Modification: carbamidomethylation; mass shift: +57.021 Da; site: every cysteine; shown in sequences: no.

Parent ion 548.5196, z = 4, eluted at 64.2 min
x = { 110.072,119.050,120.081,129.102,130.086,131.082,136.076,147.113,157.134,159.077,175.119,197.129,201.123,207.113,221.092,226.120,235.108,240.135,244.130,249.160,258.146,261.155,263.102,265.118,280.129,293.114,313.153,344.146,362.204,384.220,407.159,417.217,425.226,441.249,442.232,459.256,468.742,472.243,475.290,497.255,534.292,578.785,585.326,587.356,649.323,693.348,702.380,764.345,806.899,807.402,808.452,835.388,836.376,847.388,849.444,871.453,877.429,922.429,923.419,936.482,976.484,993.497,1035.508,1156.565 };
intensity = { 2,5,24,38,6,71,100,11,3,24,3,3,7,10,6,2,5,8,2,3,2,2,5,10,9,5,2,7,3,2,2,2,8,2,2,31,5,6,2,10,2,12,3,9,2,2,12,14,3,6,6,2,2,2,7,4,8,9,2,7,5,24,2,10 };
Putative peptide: SAYEKLDDIYGSFDKPSQK - 99%
Modified residues: none; Elemental formula: C98H147N23O34; Calculated mass: 2190.0481 Da; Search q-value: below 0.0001; Source protein: Large ribosomal subunit protein uL4 C-terminal domain-containing protein (A0A3Q7IMU3); Protein positions: 290-308; Taxon: Solanum lycopersicum; Measured neutral mass: 2190.049 Da
Assignments: 120.081 imm(F) | 129.102 y1-18 | 130.086 y1-17 | 131.082 a2 | 136.076 imm(Y) | 147.113 y1 | 159.077 b2 | 207.113 int(AY-28) | 221.092 int(YG) | 235.108 int(AY) | 244.130 int(DK) | 258.146 y2-17 | 263.102 int(FD) | 265.118 int(YE-28) | 293.114 int(YE) | 313.153 int(PSQ) | 344.146 int(LDD) | 362.204 y3 | 407.159 int(GSFD) | 425.226 y7^2+ | 441.249 y4-18 | 442.232 y4-17 | 459.256 y4 | 468.742 y8^2+ | 472.243 int(KLDD) | 497.255 y9^2+ | 534.292 int(YEKL) | 578.785 y10^2+ | 587.356 y5 | 702.380 y6 | 806.899 y14^2+ | 807.402 b7 | 849.444 y7 | 922.429 b8 | 936.482 y8 | 976.484 y9-17 | 993.497 y9 | 1035.508 b9 | 1156.565 y10

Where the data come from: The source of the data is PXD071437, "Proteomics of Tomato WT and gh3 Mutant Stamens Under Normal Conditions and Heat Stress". The sample was obtained from Solanum lycopersicum. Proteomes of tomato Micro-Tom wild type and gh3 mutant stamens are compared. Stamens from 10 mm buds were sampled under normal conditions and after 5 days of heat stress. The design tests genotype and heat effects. Sample conditions: strain: Micro-Tom; material: stamens from 10 mm floral buds. Digestion of the proteins employed trypsin. These spectra were measured on Q Exactive.